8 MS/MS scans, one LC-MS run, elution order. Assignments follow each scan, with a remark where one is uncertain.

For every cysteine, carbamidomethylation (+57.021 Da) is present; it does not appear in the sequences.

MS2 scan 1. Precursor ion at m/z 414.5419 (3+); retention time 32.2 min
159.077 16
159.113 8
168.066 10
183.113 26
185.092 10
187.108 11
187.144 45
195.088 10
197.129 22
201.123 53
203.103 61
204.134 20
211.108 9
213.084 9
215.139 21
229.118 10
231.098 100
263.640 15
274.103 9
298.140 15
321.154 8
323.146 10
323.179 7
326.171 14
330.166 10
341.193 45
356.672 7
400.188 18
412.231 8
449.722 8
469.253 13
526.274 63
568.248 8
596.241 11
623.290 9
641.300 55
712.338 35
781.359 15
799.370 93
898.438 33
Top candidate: ITEVSADGGAHGK (0.99)
Interpreted peaks: internal SA = 159.077 | y2-17 = 187.108 | a2 = 187.144 | internal HG = 195.088 | b2-18 = 197.129 | internal EV-28 = 201.123 | internal TE-28 = 203.103 | y2 = 204.134 | internal EV-18 = 211.108 | b2 = 215.139 | internal EV = 229.118 | internal TE = 231.098 | y6(2+) = 263.640 | internal SAD = 274.103 | y7(2+) = 321.154 | internal GGAH = 323.146 | b3-18 = 326.171 | internal TEV = 330.166 | y3 = 341.193 | y8(2+) = 356.672 | y9(2+) = 400.188 | y4 = 412.231 | y10(2+) = 449.722 | y5 = 469.253 | y6 = 526.274 | y7-18 = 623.290 | y7 = 641.300 | y8 = 712.338 | y9-18 = 781.359 | y9 = 799.370 | y10 = 898.438

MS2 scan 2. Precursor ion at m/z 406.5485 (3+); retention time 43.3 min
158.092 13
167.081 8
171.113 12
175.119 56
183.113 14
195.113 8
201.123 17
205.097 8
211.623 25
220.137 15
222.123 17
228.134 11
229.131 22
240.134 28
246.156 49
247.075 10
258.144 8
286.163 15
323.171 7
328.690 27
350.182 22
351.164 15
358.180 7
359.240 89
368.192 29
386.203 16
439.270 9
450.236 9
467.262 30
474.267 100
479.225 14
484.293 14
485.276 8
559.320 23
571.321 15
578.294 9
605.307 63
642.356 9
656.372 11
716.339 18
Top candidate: EKQVQMDIAR (0.99)
Interpreted peaks: y1-17 = 158.092 | y1 = 175.119 | internal QV = 228.134 | y2-17 = 229.131 | b2-18 = 240.134 | y2 = 246.156 | internal MD = 247.075 | b2 = 258.144 | y6-18(2+) = 358.180 | y3 = 359.240 | b3-18 = 368.192 | b3 = 386.203 | b4-18 = 467.262 | y4 = 474.267 | b4 = 485.276 | y5 = 605.307 | y6-17 = 716.339

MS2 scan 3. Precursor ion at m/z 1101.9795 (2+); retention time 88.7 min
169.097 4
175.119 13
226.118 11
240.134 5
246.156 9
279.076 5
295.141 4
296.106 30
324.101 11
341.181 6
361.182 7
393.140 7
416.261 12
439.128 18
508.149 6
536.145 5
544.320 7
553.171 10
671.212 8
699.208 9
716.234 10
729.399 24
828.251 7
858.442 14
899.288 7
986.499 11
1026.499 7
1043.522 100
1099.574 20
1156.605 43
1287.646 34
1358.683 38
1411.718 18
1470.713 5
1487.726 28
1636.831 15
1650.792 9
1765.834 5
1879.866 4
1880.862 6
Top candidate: CYDNYEAMIGQEGQQGLAR (0.99)
Interpreted peaks: y1 = 175.119 | y2 = 246.156 | a2 = 296.106 | b2 = 324.101 | internal YDN = 393.140 | y4 = 416.261 | b3 = 439.128 | b4-17 = 536.145 | y5 = 544.320 | b4 = 553.171 | b5-17 = 699.208 | b5 = 716.234 | y7 = 729.399 | b6-17 = 828.251 | y8 = 858.442 | b7-17 = 899.288 | y9 = 986.499 | y10-17 = 1026.499 | y10 = 1043.522 | y11 = 1156.605 | y12 = 1287.646 | y13 = 1358.683 | y14 = 1487.726 | y15 = 1650.792 | y17 = 1879.866 | y17+i = 1880.862
Apparently also in the isolation window: LSQGTTLGGDVPVTPAATPQPSQPQTELAVGER/3 at m/z 1101.57, with y3 = 361.182 | y10 = 1099.574 | y13 = 1411.718 | y15 = 1636.831

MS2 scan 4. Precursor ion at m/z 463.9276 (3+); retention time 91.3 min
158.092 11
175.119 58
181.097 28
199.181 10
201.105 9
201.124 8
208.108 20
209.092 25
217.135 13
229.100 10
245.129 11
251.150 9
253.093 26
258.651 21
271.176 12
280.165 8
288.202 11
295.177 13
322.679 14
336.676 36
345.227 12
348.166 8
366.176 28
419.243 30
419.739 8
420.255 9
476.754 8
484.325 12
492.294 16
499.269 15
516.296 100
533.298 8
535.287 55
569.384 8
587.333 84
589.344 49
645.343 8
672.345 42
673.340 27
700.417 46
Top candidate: QPVLDHLAPMLR (0.99)
Interpreted peaks: y1-17 = 158.092 | y1 = 175.119 | internal PM-28 = 201.105 | b2-18 = 208.108 | b2-17 = 209.092 | internal PM = 229.100 | internal HL = 251.150 | internal DH = 253.093 | y4(2+) = 258.651 | y2-17 = 271.176 | y2 = 288.202 | b6-18(2+) = 336.676 | internal LDH = 366.176 | y3 = 419.243 | b4-18 = 420.255 | y8(2+) = 476.754 | y4-17 = 499.269 | y4 = 516.296 | y9(2+) = 533.298 | b5-18 = 535.287 | y5 = 587.333 | b6-18 = 672.345 | y6 = 700.417

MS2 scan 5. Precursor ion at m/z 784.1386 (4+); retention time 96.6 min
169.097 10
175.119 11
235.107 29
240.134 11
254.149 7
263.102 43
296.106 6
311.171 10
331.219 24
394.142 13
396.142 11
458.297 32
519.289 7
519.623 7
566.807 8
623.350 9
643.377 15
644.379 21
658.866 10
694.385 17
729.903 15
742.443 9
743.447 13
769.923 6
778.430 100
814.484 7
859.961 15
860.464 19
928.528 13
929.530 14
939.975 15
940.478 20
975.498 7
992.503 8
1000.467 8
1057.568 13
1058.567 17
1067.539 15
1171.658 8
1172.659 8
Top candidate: GTIGGSLANNDPSACYPAAALGSGATIVTDRR (0.90)
Interpreted peaks: internal PA = 169.097 | y1 = 175.119 | internal PAA = 240.134 | b3-18 = 254.149 | b4-18 = 311.171 | y2 = 331.219 | y16(3+) = 519.289 | y16(3+)+i = 519.623 | y11(2+) = 566.807 | y12(2+) = 623.350 | y13(2+) = 658.866 | y14(2+) = 694.385 | y15(2+) = 729.903 | y16-17(2+) = 769.923 | y16(2+) = 778.430 | y17(2+) = 859.961 | y17(2+)+i = 860.464 | y18(2+) = 939.975 | y18(2+)+i = 940.478 | y19(2+) = 975.498 | b11 = 1000.467 | y10-18 = 1057.568 | y10-17 = 1058.567 | y21(2+) = 1067.539

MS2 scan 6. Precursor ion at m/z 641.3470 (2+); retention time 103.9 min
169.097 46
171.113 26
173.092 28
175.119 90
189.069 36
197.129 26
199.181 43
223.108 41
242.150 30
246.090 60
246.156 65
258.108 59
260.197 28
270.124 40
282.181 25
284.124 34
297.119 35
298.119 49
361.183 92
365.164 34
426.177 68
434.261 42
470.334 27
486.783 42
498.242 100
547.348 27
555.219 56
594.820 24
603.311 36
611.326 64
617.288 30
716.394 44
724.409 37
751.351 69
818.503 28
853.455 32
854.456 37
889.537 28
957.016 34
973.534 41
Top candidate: MGGFATGIISSKL (0.90)
Interpreted peaks: b2 = 189.069 | b3 = 246.090 | y2 = 260.197 | y4 = 434.261 | y5 = 547.348 | y8 = 818.503 | y9 = 889.537
Apparently also in the isolation window: AHEALGGDTVGSLLELDAR/3 at m/z 642.00, with y1 = 175.119 | y2 = 246.156 | y3 = 361.183 | y5 = 603.311 | y6 = 716.394 | y9 = 973.534

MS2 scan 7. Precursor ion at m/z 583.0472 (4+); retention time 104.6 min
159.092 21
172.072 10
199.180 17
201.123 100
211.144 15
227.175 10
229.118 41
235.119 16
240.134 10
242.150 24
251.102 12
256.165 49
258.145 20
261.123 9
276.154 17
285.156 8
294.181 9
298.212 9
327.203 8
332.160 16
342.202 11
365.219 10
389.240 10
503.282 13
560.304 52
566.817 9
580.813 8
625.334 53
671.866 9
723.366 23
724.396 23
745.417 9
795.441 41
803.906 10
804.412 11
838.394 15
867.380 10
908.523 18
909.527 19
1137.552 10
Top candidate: DILQAAKPHWLSMDYGNIEK (0.90)
Interpreted peaks: W immonium = 159.092 | internal GN = 172.072 | internal IL-28 = 199.180 | a2 = 201.123 | internal IL = 227.175 | b2 = 229.118 | internal PH = 235.119 | internal LQ = 242.150 | y2-18 = 258.145 | y2 = 276.154 | internal GNI = 285.156 | b3 = 342.202 | y3 = 389.240 | y4 = 503.282 | y5 = 560.304 | b10(2+) = 580.813 | b12-18(2+) = 671.866 | y6 = 723.366 | b14(2+) = 803.906 | b14(2+)+i = 804.412 | y7 = 838.394
Apparently also in the isolation window: AALLAVPYAFK/2 at m/z 582.34, with b3 = 256.165 | y2 = 294.181 | y3 = 365.219 | y5 = 625.334 | y7 = 795.441 | y8 = 908.523

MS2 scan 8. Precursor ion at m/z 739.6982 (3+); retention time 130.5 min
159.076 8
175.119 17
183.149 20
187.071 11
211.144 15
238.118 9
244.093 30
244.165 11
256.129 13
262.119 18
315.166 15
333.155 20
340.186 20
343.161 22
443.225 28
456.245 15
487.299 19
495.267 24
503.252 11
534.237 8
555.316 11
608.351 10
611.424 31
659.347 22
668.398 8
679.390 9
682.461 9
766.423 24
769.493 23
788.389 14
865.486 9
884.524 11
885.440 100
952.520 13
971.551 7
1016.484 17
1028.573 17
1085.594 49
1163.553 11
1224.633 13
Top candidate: DAGVLVLPGTMFM[Oxidation]PEGDPAGAR (0.55); else DAGVLVLPGTM[Oxidation]FMPEGDPAGAR (0.35)
The fragments leave the site open.
Interpreted peaks, taking the likeliest candidate: a2 = 159.076 | y1 = 175.119 | b2 = 187.071 | b3 = 244.093 | a4 = 315.166 | b4 = 343.161 | b5 = 456.245 | b6 = 555.316 | b7 = 668.398
Apparently also in the isolation window: FNAVMAGLAASVGGSDSAPLLLR/3 at m/z 739.73, with b2 = 262.119 | b3 = 333.155 | y5 = 611.424 | y6 = 682.461 | y7 = 769.493 | y8 = 884.524 | y9 = 971.551 | y10 = 1028.573 | y11 = 1085.594

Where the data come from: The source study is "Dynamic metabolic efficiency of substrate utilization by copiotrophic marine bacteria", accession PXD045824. Species listed for the study: Alteromonas macleodii and Ruegeria pomeroyi DSS-3. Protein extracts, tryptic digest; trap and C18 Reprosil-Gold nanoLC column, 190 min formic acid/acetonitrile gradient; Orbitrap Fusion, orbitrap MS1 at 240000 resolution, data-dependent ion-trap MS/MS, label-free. Sample details: strain: DSS-3; material: cells; medium: glucose + acetate. The protease used was trypsin. The peptides were measured on Orbitrap Fusion.